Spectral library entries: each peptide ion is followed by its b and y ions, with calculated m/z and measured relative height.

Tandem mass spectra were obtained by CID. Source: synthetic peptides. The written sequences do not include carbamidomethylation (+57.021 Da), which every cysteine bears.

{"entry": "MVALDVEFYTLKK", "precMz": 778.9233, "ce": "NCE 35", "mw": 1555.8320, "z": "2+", "peakList": [[663.869, 100, "y11^2+"], [1142.609, 78, "y9"], [928.514, 51, "y7"], [1027.582, 48, "y8"], [1326.730, 43, "y11"], [799.471, 32, "y6"], [628.350, 27, "y10^2+"], [1255.693, 25, "y10"], [302.153, 24, "b3"], [652.403, 22, "y5"], [713.403, 21, "y12^2+"], [530.264, 17, "b5"], [489.340, 16, "y4"], [758.375, 13, "b7"], [571.808, 11, "y9^2+"], [231.116, 8, "b2"], [629.333, 7, "b6"], [1068.507, 6, "b9"], [415.237, 6, "b4"], [705.870, 6, "b12^2+"], [1282.639, 6, "b11"], [905.444, 5, "b8"], [514.295, 5, "y8^2+"], [275.208, 5, "y2"], [1169.555, 5, "b10"], [388.292, 3, "y3"], [1425.799, 3, "y12"], [1410.734, 2, "b12"], [400.239, 1, "y6^2+"]]}

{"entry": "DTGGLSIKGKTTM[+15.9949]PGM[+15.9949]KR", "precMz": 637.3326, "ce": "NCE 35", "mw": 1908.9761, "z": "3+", "peakList": [[733.895, 100, "y13^2+"], [604.324, 93, "y5"], [847.458, 79, "y16^2+"], [702.364, 43, "b14^2+"], [569.789, 42, "y10^2+"], [868.440, 35, "b17^2+"], [790.437, 23, "y14^2+"], [690.379, 17, "y12^2+"], [818.947, 15, "y15^2+"], [444.209, 15, "b5"], [331.125, 14, "b4"], [426.707, 14, "y7^2+"], [477.231, 11, "y8^2+"], [957.536, 11, "b10"], [751.359, 10, "y6"], [897.982, 8, "y17^2+"], [541.278, 7, "y9^2+"], [531.241, 7, "b6"], [302.665, 6, "y5^2+"], [580.320, 6, "b12^2+"], [653.837, 5, "b13^2+"], [953.454, 5, "y8"], [644.325, 5, "b7"], [852.407, 5, "y7"], [376.183, 5, "y6^2+"], [217.082, 5, "b2"], [507.271, 4, "y4"], [829.441, 4, "b9"], [529.796, 4, "b11^2+"], [772.420, 3, "b8"], [479.272, 3, "b10^2+"], [303.214, 3, "y2"], [804.392, 3, "b16^2+"], [1058.584, 2, "b11"], [1159.632, 2, "b12"], [415.224, 2, "b9^2+"], [730.874, 2, "b15^2+"], [1138.571, 2, "y10"], [1306.667, 2, "b13"], [274.103, 1, "b3"], [450.249, 1, "y3"], [1266.666, 1, "y11"], [254.139, 1, "y4^2+"], [1081.549, 1, "y9"], [225.628, 1, "y3^2+"], [1460.741, 1, "b15"], [633.836, 1, "y11^2+"], [386.714, 1, "b8^2+"]]}

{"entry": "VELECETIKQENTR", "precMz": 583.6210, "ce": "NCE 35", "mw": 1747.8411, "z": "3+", "peakList": [[760.872, 100, "y12^2+"], [704.330, 16, "y11^2+"], [825.394, 11, "y13^2+"], [229.118, 9, "b2"], [639.809, 7, "y10^2+"], [559.794, 2, "y9^2+"], [342.202, 1, "b3"], [647.311, 1, "y5"], [388.206, 1, "y6^2+"], [471.245, 1, "b4"], [495.272, 1, "y8^2+"], [390.210, 1, "y3"], [519.252, 1, "y4"], [631.276, 1, "b5"], [615.805, 1, "b10^2+"], [974.450, 1, "b8"], [680.327, 1, "b11^2+"], [775.406, 1, "y6"], [444.749, 1, "y7^2+"], [787.872, 1, "b13^2+"], [1230.604, 1, "b10"], [175.119, 1, "y1"], [1102.545, 1, "b9"], [861.366, 1, "b7"], [324.159, 1, "y5^2+"]]}

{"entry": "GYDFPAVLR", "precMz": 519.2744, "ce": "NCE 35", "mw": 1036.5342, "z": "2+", "peakList": [[555.361, 100, "y5"], [483.187, 49, "b4"], [817.457, 45, "y7"], [336.119, 28, "b3"], [702.430, 25, "y6"], [288.203, 16, "y2"], [221.092, 16, "b2"], [750.346, 11, "b7"], [863.430, 8, "b8"], [175.119, 7, "y1"], [458.309, 4, "y4"], [580.240, 3, "b5"], [409.232, 3, "y7^2+"], [351.719, 3, "y6^2+"], [387.271, 2, "y3"], [490.764, 2, "y8^2+"], [651.277, 2, "b6"], [278.184, 1, "y5^2+"]]}

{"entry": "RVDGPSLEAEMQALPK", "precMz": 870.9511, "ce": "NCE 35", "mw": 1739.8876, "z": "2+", "peakList": [[1497.737, 100, "b14"], [1370.698, 49, "y13"], [692.830, 41, "b13^2+"], [371.204, 35, "b3"], [1054.516, 27, "b10"], [854.437, 19, "b8"], [1384.653, 16, "b13"], [1313.615, 10, "b12"], [1313.677, 10, "y12"], [687.386, 10, "y6"], [725.394, 9, "b7"], [1185.557, 8, "b11"], [657.311, 8, "b12^2+"], [657.342, 8, "y12^2+"], [527.762, 7, "b10^2+"], [593.282, 7, "b11^2+"], [925.474, 7, "b9"], [749.372, 6, "b14^2+"], [887.466, 6, "y8"], [816.428, 6, "y7"], [797.898, 4, "b15^2+"], [428.225, 4, "b4"], [428.287, 4, "y4"], [357.250, 4, "y3"], [1016.508, 3, "y9"], [556.345, 3, "y5"], [1129.592, 3, "y10"], [612.310, 3, "b6"], [244.166, 2, "y2"], [743.366, 2, "y14^2+"], [463.241, 2, "b9^2+"], [444.236, 2, "y8^2+"], [1584.794, 1, "y15"], [792.901, 1, "y15^2+"], [1594.789, 1, "b15"], [1485.725, 1, "y14"], [427.722, 1, "b8^2+"], [565.300, 1, "y10^2+"], [525.278, 1, "b5"], [1216.624, 1, "y11"], [256.177, 1, "b2"]]}

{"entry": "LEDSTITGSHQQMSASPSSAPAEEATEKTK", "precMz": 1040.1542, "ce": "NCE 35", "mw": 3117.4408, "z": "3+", "peakList": [[1103.558, 100, "y10"], [723.360, 52, "y14^2+"], [1445.712, 43, "y14"], [766.876, 24, "y15^2+"], [1673.744, 21, "b16"], [1174.595, 16, "y11"], [552.283, 13, "y10^2+"], [845.910, 12, "y17^2+"], [1586.712, 12, "b15"], [1428.642, 11, "b13"], [1261.627, 11, "y12"], [837.375, 11, "b16^2+"], [1532.744, 10, "y15"], [911.430, 10, "y18^2+"], [806.425, 9, "y7"], [677.383, 8, "y6"], [1348.659, 7, "y13"], [935.468, 7, "y8"], [1297.602, 7, "b12"], [975.460, 7, "y19^2+"], [714.825, 6, "b13^2+"], [929.418, 5, "b18^2+"], [631.317, 5, "y12^2+"], [1006.505, 5, "y9"], [1515.674, 5, "b14"], [1169.543, 5, "b11"], [587.801, 5, "y11^2+"], [802.394, 4, "y16^2+"], [659.325, 4, "b6"], [793.859, 4, "b15^2+"], [606.346, 4, "y5"], [758.341, 4, "b14^2+"], [1603.781, 3, "y16"], [674.833, 3, "y13^2+"], [358.161, 3, "b3"], [376.255, 2, "y3"], [1157.019, 2, "b23^2+"], [649.305, 2, "b12^2+"], [972.934, 2, "b19^2+"], [505.298, 2, "y4"], [1257.058, 2, "b25^2+"], [760.372, 2, "b7"], [1690.813, 2, "y17"], [445.193, 2, "b4"], [546.241, 2, "b5"], [904.426, 1, "b9"], [885.902, 1, "b17^2+"], [817.394, 1, "b8"], [1056.979, 1, "b21^2+"], [585.275, 1, "b11^2+"], [1092.497, 1, "b22^2+"], [1857.828, 1, "b18"], [1436.151, 1, "b28^2+"], [1944.860, 1, "b19"], [1821.854, 1, "y18"], [1503.186, 1, "y29^2+"], [468.238, 1, "y8^2+"], [1949.912, 1, "y19"], [303.676, 1, "y5^2+"]]}

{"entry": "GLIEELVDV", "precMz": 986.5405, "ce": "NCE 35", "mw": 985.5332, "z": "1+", "peakList": [[754.435, 100, "b7"], [869.461, 45, "b8"], [655.366, 30, "b6"], [542.282, 6, "b5"], [574.308, 2, "y5"], [703.351, 2, "y6"], [413.239, 2, "b4"], [816.435, 1, "y7"], [445.266, 1, "y4"], [284.197, 1, "b3"], [332.182, 1, "y3"], [929.519, 1, "y8"]]}

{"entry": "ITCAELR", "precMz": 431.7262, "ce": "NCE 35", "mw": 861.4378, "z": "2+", "peakList": [[648.313, 100, "y5"], [215.139, 30, "b2"], [324.660, 29, "y5^2+"], [488.283, 23, "y4"], [375.170, 22, "b3"], [375.184, 22, "y6^2+"], [749.361, 16, "y6"], [417.246, 9, "y3"], [288.203, 4, "y2"], [446.207, 4, "b4"], [175.119, 3, "y1"], [575.249, 2, "b5"], [688.333, 2, "b6"]]}

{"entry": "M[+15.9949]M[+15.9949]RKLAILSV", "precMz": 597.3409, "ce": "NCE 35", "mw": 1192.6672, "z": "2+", "peakList": [[495.285, 100, "b8^2+"], [538.801, 89, "b9^2+"], [438.743, 45, "b7^2+"], [579.274, 43, "b4"], [876.479, 37, "b7"], [763.395, 18, "b6"], [692.358, 13, "b5"], [431.286, 12, "y4"], [318.202, 10, "y3"], [450.305, 10, "y8^2+"], [205.118, 8, "y2"], [989.563, 7, "b8"], [451.179, 5, "b3"], [382.201, 4, "b6^2+"], [502.324, 3, "y5"], [295.078, 3, "b2"], [743.503, 3, "y7"], [346.683, 2, "b5^2+"], [899.604, 2, "y8"], [615.408, 1, "y6"], [372.255, 1, "y7^2+"], [1076.595, 1, "b9"], [1046.639, 1, "y9"]]}

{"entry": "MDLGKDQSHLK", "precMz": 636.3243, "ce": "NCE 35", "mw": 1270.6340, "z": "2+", "peakList": [[513.291, 100, "y9^2+"], [727.373, 34, "y6"], [912.490, 25, "y8"], [612.346, 21, "y5"], [563.271, 21, "b10^2+"], [570.804, 17, "y10^2+"], [1025.574, 16, "y9"], [660.302, 15, "b6"], [1125.536, 14, "b10"], [506.729, 14, "b9^2+"], [1012.452, 13, "b9"], [456.749, 11, "y8^2+"], [247.075, 10, "b2"], [484.288, 10, "y4"], [855.468, 8, "y7"], [545.275, 6, "b5"], [360.159, 6, "b3"], [428.238, 5, "y7^2+"], [260.197, 5, "y2"], [417.180, 4, "b4"], [1140.601, 4, "y10"], [397.256, 4, "y3"], [788.361, 4, "b7"], [875.393, 3, "b8"], [364.190, 1, "y6^2+"], [273.141, 1, "b5^2+"], [394.684, 1, "b7^2+"]]}

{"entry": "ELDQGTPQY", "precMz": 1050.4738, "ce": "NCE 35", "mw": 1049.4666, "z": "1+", "peakList": [[407.193, 100, "y3"], [644.289, 56, "b6"], [869.400, 23, "b8"], [808.347, 10, "y7"], [508.240, 8, "y4"], [693.320, 8, "y6"], [565.262, 5, "y5"], [543.241, 2, "b5"], [486.219, 2, "b4"], [741.341, 1, "b7"], [310.140, 1, "y2"], [358.161, 1, "b3"], [921.431, 1, "y8"]]}

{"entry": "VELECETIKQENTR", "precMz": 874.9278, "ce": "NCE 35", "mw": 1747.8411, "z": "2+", "peakList": [[775.406, 100, "y6"], [760.872, 74, "y12^2+"], [647.311, 65, "y5"], [989.537, 51, "y8"], [639.809, 38, "y10^2+"], [1278.611, 36, "y10"], [888.490, 31, "y7"], [1118.580, 30, "y9"], [519.252, 24, "y4"], [825.394, 17, "y13^2+"], [704.330, 16, "y11^2+"], [390.210, 13, "y3"], [1407.653, 12, "y11"], [631.276, 10, "b5"], [1230.604, 10, "b10"], [1359.646, 9, "b11"], [974.450, 9, "b8"], [1520.737, 7, "y12"], [342.202, 5, "b3"], [471.245, 5, "b4"], [861.366, 5, "b7"], [760.318, 4, "b6"], [1473.689, 2, "b12"], [495.272, 2, "y8^2+"], [276.167, 2, "y2"], [1102.545, 2, "b9"], [559.794, 1, "y9^2+"], [1574.737, 1, "b13"], [737.348, 1, "b12^2+"], [680.327, 1, "b11^2+"], [787.872, 1, "b13^2+"], [444.749, 1, "y7^2+"], [1649.780, 1, "y13"]]}

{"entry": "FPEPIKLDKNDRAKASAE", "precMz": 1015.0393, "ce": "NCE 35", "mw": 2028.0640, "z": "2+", "peakList": [[828.457, 100, "y15^2+"], [941.505, 66, "y17^2+"], [941.513, 66, "b17^2+"], [1089.565, 55, "y10"], [940.514, 42, "b8"], [732.400, 34, "y7"], [1317.676, 28, "y12"], [1204.592, 24, "y11"], [1297.679, 21, "b11"], [826.960, 16, "b14^2+"], [892.979, 14, "y16^2+"], [961.470, 13, "y9"], [1445.771, 13, "y13"], [862.478, 13, "b15^2+"], [1655.907, 10, "y15"], [905.994, 8, "b16^2+"], [723.389, 7, "y13^2+"], [712.403, 5, "b6"], [847.427, 5, "y8"], [1068.609, 4, "b9"], [584.308, 4, "b5"], [576.299, 4, "y6"], [825.487, 3, "b7"], [1784.950, 3, "y16"], [1453.780, 3, "b12"], [374.171, 3, "b3"], [505.262, 2, "y5"], [779.931, 2, "y14^2+"], [1524.817, 2, "b13"], [1558.855, 2, "y14"], [1182.652, 2, "b10"], [727.394, 1, "b12^2+"], [762.912, 1, "b13^2+"], [471.224, 1, "b4"], [545.286, 1, "y10^2+"], [659.341, 1, "y12^2+"], [591.830, 1, "b10^2+"], [377.167, 1, "y4"], [1652.912, 1, "b14"], [1882.003, 1, "y17"], [1882.018, 1, "b17"], [481.239, 1, "y9^2+"], [649.343, 1, "b11^2+"]]}